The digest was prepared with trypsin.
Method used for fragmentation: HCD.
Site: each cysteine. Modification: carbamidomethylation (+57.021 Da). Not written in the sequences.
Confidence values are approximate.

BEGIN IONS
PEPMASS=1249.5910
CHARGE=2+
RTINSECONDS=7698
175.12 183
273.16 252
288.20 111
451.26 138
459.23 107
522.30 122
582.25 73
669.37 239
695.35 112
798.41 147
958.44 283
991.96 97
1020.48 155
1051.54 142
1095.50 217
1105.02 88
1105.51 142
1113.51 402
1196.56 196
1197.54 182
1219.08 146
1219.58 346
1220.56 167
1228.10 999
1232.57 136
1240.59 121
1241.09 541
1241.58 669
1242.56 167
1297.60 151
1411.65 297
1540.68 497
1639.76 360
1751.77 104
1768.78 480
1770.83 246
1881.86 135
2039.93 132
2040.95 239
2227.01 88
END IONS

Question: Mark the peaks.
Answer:
175.12  y1
288.20  y2
451.26  y3
522.30  y4
669.37  y5
798.41  y6
958.44  y7
1095.50  y8
1196.56  y9
1297.60  y10
1411.65  y11
1540.68  y12
1639.76  y13
1768.78  y14
1881.86  y15
991.96  y16++
2039.93  y17
1020.48  y17++
1113.51  y18++
273.16  b2
459.23  b3
1751.77  y14-NH3
1105.02  y18-NH3++
1240.59  p-H2O++
1241.09  p-NH3++
2040.95  y17 M+1

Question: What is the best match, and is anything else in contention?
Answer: (+43.01)-TKWGTIEVENTTHCEFAYLR (99%)

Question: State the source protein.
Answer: Septin-9 (SEPTIN9, Q9UHD8), residues 518 to 537.